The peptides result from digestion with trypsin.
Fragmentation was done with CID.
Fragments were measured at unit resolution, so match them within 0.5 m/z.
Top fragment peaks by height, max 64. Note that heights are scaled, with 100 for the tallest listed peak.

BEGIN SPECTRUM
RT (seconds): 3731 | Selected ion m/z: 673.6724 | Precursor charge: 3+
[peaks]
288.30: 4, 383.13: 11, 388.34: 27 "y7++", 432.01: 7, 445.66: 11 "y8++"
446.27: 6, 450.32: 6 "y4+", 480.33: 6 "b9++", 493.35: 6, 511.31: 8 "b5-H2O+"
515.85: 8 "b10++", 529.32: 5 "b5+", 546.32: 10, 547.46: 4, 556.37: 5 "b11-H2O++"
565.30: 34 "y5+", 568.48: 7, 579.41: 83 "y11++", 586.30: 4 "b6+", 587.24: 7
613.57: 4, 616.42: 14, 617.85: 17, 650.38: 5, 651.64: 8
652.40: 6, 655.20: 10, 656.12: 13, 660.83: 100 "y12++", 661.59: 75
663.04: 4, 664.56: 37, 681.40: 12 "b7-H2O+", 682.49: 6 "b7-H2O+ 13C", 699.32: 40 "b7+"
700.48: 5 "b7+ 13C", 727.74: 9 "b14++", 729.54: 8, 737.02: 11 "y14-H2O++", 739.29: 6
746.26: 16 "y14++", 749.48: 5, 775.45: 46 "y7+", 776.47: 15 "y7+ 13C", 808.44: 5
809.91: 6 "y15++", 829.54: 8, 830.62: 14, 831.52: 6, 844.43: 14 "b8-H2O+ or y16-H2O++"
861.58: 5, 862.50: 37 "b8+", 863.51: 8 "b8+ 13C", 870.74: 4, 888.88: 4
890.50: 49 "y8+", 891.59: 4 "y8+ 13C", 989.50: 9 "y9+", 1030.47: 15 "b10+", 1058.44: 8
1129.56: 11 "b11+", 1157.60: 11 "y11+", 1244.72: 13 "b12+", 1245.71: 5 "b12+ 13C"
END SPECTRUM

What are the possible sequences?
{"EIASQGIYPAVDPLDSTSR": "99%"}